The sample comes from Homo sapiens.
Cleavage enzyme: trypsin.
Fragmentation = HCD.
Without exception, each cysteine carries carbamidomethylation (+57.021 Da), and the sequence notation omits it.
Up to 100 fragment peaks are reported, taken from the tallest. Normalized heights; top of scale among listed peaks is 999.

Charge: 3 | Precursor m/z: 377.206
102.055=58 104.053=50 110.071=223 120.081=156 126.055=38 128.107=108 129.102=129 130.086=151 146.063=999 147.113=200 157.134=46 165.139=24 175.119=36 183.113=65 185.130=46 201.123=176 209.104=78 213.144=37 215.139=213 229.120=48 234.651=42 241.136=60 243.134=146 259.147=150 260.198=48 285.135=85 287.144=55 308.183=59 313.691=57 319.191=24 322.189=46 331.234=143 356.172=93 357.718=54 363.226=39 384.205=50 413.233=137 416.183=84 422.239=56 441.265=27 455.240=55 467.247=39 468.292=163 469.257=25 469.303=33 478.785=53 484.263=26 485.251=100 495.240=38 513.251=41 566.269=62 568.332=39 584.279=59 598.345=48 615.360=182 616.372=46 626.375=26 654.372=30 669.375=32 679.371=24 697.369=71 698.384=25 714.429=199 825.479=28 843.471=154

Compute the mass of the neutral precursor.
Taking the proton mass 1.00728 off the m/z and then multiplying by 3 gives 1128.596 Da.

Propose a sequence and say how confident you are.
[Acetyl]-MLEVFHAIK 99%

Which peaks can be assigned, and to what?
102.055 imm. E
104.053 imm. M
110.071 imm. H
120.081 imm. F
129.102 y(1)-H2O
130.086 y(1)-NH3
146.063 a(1)
147.113 y(1)
157.134 int. AI-CO
185.130 int. AI
201.123 int. EV-CO
209.104 int. HA
215.139 int. LE-CO
229.120 int. EV
234.651 y(4)^2
243.134 int. LE
259.147 a(2)
260.198 y(2)
285.135 int. FH
287.144 b(2)
308.183 y(5)^2
322.189 int. HAI
331.234 y(3)
356.172 int. FHA
357.718 y(6)^2
384.205 int. VFH
413.233 y(7)-H2O^2
416.183 b(3)
422.239 y(7)^2
455.240 int. VFHA
468.292 y(4)
469.257 int. FHAI
478.785 y(8)^2
615.360 y(5)
714.429 y(6)
843.471 y(7)

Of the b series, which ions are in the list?
b2 and b3.

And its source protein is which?
Coatomer subunit beta (COPB1, P53618), residues 442 to 450.